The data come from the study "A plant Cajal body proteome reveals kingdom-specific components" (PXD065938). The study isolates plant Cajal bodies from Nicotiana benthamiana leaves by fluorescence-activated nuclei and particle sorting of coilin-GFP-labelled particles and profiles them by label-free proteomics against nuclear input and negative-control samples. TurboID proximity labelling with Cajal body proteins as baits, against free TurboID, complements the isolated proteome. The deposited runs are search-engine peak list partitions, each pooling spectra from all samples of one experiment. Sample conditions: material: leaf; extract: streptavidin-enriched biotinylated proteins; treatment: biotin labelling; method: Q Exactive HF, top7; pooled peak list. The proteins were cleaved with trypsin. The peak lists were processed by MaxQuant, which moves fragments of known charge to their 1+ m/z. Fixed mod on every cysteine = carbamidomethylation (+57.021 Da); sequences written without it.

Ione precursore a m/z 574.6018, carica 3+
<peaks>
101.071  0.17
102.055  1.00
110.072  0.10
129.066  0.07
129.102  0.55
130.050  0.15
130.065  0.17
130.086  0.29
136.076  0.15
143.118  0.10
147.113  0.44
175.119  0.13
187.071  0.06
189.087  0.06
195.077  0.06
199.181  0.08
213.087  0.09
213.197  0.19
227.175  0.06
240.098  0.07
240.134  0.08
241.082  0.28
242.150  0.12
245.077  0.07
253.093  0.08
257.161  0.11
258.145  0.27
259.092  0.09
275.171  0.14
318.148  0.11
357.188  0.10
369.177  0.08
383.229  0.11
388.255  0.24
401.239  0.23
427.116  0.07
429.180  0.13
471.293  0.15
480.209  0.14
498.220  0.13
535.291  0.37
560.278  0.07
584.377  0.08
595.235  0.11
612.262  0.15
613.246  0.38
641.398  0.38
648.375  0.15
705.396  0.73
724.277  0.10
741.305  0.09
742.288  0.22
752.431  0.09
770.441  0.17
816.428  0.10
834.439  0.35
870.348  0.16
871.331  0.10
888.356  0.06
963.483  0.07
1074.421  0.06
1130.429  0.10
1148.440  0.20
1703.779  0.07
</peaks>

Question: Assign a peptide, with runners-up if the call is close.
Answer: QEKEDEEEGLM(+15.99)LQK
Chance of being right: 0.99

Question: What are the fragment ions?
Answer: 102.055 is E immonium, 705.396 is y6, 129.102 is y1-H2O, 147.113 is y1, 641.398 is y6-CH4SO, 613.246 is b5-NH3, 535.291 is y4, 834.439 is y7, 130.086 is y1-NH3, 241.082 is b2-NH3, 258.145 is y2-NH3, 388.255 is y3, 742.288 is b6-NH3, 770.441 is y7-CH4SO, 101.071 is a1, 870.348 is b7-H2O, 612.262 is b5-H2O, 471.293 is y4-CH4SO, 648.375 is y5, 275.171 is y2, 498.220 is b4-NH3, 242.150 is int LQ, 257.161 is y2-H2O, 318.148 is int GLM(+15.99), 816.428 is y7-H2O, 871.331 is b7-NH3, 741.305 is b6-H2O, 259.092 is int EE, 584.377 is y5-CH4SO, 369.177 is b3-NH3, 240.098 is b2-H2O, 963.483 is y8, 245.077 is int ED, 888.356 is b7, 187.071 is int EG, 1074.421 is b9